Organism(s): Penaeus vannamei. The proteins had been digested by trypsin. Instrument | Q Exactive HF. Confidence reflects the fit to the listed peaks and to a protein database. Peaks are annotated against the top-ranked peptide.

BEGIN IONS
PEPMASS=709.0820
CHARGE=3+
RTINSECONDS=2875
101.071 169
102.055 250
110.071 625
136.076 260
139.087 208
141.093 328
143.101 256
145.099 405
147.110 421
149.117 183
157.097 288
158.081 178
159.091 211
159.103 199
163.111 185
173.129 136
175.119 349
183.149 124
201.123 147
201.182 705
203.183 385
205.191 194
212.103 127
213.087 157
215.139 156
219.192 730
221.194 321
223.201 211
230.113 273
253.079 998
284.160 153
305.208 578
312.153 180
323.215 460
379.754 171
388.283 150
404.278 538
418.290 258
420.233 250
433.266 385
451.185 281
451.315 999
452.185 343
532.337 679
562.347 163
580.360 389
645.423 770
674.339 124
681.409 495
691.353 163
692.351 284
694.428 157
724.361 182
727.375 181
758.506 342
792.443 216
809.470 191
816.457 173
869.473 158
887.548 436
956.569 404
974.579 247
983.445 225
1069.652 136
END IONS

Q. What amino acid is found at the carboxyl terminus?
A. Lysine, K.

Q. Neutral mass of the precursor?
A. Mass (neutral) 2124.224 Da, computed as (m/z − 1.00728) × 3.

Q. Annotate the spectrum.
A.
mz,ion
101.071,immonium Q
102.055,immonium E
433.266,b1
451.315,y1
532.337,b2
562.347,y2-H2O
580.360,y2
645.423,b3
681.409,y3
758.506,b4
792.443,y4-NH3
809.470,y4
887.548,b5
956.569,b6-H2O
974.579,b6
1069.652,b7-H2O

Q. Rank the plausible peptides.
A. [iTRAQ8plex]-QVILESLTQQTEK[iTRAQ8plex] (prob. 99%)

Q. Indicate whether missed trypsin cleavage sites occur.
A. No missed sites.

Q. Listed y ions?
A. y1, y2, y3 and y4.

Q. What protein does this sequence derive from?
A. Cytospin-A (C7M84_002996, A0A423TPC7), residues 241 to 253.